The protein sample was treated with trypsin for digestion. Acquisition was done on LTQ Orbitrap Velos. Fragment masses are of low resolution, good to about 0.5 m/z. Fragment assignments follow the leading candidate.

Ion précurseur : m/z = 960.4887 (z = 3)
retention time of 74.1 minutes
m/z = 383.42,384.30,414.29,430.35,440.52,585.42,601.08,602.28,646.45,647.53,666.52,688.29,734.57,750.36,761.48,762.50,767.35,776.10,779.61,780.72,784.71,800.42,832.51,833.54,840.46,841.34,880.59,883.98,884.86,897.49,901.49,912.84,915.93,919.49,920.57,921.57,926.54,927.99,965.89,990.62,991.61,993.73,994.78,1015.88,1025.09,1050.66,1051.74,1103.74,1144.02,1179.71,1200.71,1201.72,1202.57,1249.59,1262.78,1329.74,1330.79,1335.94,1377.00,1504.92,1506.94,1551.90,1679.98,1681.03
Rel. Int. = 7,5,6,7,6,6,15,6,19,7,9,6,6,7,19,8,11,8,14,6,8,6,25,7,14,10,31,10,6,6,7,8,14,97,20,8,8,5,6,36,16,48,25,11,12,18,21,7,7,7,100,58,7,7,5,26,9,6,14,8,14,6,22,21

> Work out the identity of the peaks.
- y12, 1200.71
- y9, 919.49
- y12 isotope, 1201.72
- b9, 993.73
- y10, 990.62
- b8, 880.59
- y13, 1329.74
- y8, 832.51
- b9 isotope, 994.78
- b15, 1679.98
- b15 isotope, 1681.03
- y9 isotope, 920.57
- y6, 646.45
- y7, 761.48
- b10, 1050.66
- y10 isotope, 991.61
- y12^2, 601.08
- b15^2, 840.46
- b7, 779.61
- b19-H2O^2, 1015.88
- y13 isotope, 1330.79
- b6, 666.52
- b14^2, 776.10
- y9-H2O, 901.49
- y6 isotope, 647.53
- y8 isotope, 833.54
- y11, 1103.74
- y4, 430.35
- b3, 383.42
- b7 isotope, 780.72
- b12, 1262.78

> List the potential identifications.
* LIRPADLTLGPDNC(+71.04)EPLASADTDGVVR, 0.90

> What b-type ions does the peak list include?
b3, b6, b7, b8, b9, b10, b12, b14 and b15.

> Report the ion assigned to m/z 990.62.
At m/z 990.62: y10, corresponding to the last 10 residues (ASADTDGVVR), charge 1+.

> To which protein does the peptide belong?
Zona pellucida sperm-binding protein 3 (JEQ12_012629, A0A836CQP4), residues 64 to 90 (other genes whose proteins hold it: 1).

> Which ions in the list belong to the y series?
y4, y6, y7, y8, y9, y10, y11, y12 and y13.